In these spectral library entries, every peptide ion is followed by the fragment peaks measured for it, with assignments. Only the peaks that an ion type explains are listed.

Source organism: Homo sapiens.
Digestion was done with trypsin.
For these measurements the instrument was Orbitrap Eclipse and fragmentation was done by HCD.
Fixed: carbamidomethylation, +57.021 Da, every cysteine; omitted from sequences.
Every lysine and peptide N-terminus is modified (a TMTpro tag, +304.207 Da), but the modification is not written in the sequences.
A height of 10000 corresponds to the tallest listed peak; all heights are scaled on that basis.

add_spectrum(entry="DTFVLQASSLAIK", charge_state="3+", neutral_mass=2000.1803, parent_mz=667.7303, peaks={120.080: (3633, "immonium F"), 305.213: (2355, "tag ion"), 420.240: (660, "b1+"), 451.318: (10000, "y1+"), 521.288: (854, "b2+"), 564.402: (3906, "y2+"), 635.439: (3345, "y3+"), 739.429: (758, "a4+"), 767.423: (9351, "b4+"), 835.552: (751, "y5+"), 880.507: (3335, "b5+"), 922.594: (525, "y6+"), 993.623: (487, "y7+"), 1008.565: (892, "b6+"), 1235.656: (583, "b9-H2O+")})
Confidence in the match: almost certain, 99%

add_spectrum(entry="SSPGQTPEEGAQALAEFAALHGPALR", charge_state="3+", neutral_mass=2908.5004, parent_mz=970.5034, peaks={110.071: (807, "immonium H"), 120.080: (748, "immonium F"), 158.091: (486, "y1-NH3+"), 172.107: (646, "internal AQ-CO"), 175.118: (917, "y1+"), 199.107: (1284, "internal TP"), 200.102: (762, "internal AQ"), 226.117: (675, "internal GPA"), 227.101: (3103, "internal PE"), 257.124: (732, "internal GAQ"), 283.139: (649, "internal PGQ"), 305.213: (1139, "tag ion"), 325.690: (1273, "y6++"), 328.148: (481, "internal TPE"), 356.143: (2800, "internal PEE"), 392.244: (2117, "b1+"), 413.165: (1910, "internal PEEG"), 451.282: (619, "a2+"), 456.291: (1392, "y4+"), 461.266: (1077, "b2-H2O+"), 479.276: (4958, "b2+"), 484.201: (909, "internal PEEGA"), 496.286: (581, "y5-NH3+"), 513.312: (3967, "y5+"), 612.259: (1349, "internal PEEGAQ"), 633.349: (2175, "b4+"), 650.371: (3157, "y6+"), 733.412: (1256, "a5+"), 761.408: (6353, "b5+"), 763.453: (1807, "y7+"), 834.493: (1119, "y8+"), 844.443: (1505, "b6-H2O+"), 862.455: (10000, "b6+"), 905.526: (2247, "y9+"), 1052.594: (2488, "y10+"), 1088.546: (805, "b8+"), 1181.635: (2808, "y11+"), 1217.589: (1039, "b9+"), 1252.673: (4663, "y12+"), 1274.615: (1048, "b10+"), 1345.649: (616, "b11+"), 1365.756: (2847, "y13+"), 1436.794: (2241, "y14+"), 1564.850: (819, "y15+"), 1692.905: (611, "y17+")})
Confidence in the match: almost certain, 99%

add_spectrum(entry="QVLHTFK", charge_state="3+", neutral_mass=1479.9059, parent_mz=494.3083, peaks={110.071: (6929, "immonium H"), 120.080: (1987, "immonium F"), 239.113: (1235, "internal HT"), 305.213: (2499, "tag ion"), 391.745: (1904, "b4++"), 409.744: (2260, "y4-H2O++"), 418.749: (950, "y4++"), 433.271: (7427, "b1+"), 442.268: (1239, "b5++"), 451.318: (5449, "y1+"), 488.304: (2487, "precursor-H2O+++"), 504.345: (1742, "a2+"), 532.339: (10000, "b2+"), 598.386: (4744, "y2+"), 617.429: (907, "a3+"), 645.423: (8784, "b3+"), 699.433: (4583, "y3+"), 818.482: (901, "y4-H2O+"), 836.491: (1257, "y4+")})
Confidence in the match: almost certain, 99%

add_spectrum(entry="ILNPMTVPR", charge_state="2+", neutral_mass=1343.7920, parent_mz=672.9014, peaks={175.118: (1425, "y1+"), 255.144: (4406, "y2-NH3+"), 272.171: (4267, "y2+"), 305.213: (2720, "tag ion"), 312.136: (2951, "internal PMT-H2O"), 330.147: (1348, "internal PMT"), 354.212: (642, "y3-NH3+"), 371.239: (1202, "y3+"), 390.302: (3068, "a1+"), 418.297: (5804, "b1+"), 429.215: (838, "internal PMTV"), 472.286: (804, "y4+"), 531.381: (2870, "b2+"), 645.423: (10000, "b3+"), 663.896: (936, "precursor-H2O++"), 664.387: (747, "precursor-NH3++"), 683.351: (547, "y6-NH3+"), 700.378: (4299, "y6+"), 797.395: (1357, "y7-NH3+"), 814.421: (2498, "y7+"), 873.515: (975, "b5+"), 927.504: (5946, "y8+"), 956.552: (1350, "b6-H2O+"), 974.562: (1521, "b6+"), 1055.620: (941, "b7-H2O+"), 1073.628: (697, "b7+")})
Confidence in the match: almost certain, 99%

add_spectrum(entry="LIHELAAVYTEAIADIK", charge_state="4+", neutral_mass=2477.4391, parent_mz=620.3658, peaks={136.075: (816, "immonium Y"), 157.133: (305, "internal LA-CO"), 185.127: (305, "internal LA"), 213.086: (223, "internal TE-H2O"), 231.097: (304, "internal TE"), 247.107: (427, "internal YT-H2O"), 265.117: (250, "internal YT"), 300.154: (267, "internal IAD"), 302.133: (273, "internal TEA"), 305.213: (539, "tag ion"), 334.723: (598, "b3++"), 390.302: (315, "a1+"), 399.244: (1960, "b4++"), 418.297: (1353, "b1+"), 451.318: (5811, "y1+"), 455.786: (2247, "b5++"), 465.196: (187, "internal YTEA"), 491.305: (5117, "b6++"), 526.823: (10000, "b7++"), 531.381: (513, "b2+"), 564.402: (2069, "y2+"), 576.357: (5479, "b8++"), 657.889: (1721, "b9++"), 668.440: (210, "b3+"), 679.429: (2405, "y3+"), 699.407: (2988, "b10-H2O++"), 708.412: (717, "b10++"), 750.465: (2069, "y4+"), 763.928: (1232, "b11-H2O++"), 772.933: (719, "b11++"), 797.482: (355, "b4+"), 799.447: (228, "b12-H2O++"), 808.453: (651, "b12++"), 910.566: (247, "b5+"), 981.601: (413, "b6+"), 1052.639: (524, "b7+"), 1151.707: (555, "b8+")})
Confidence in the match: almost certain, 99%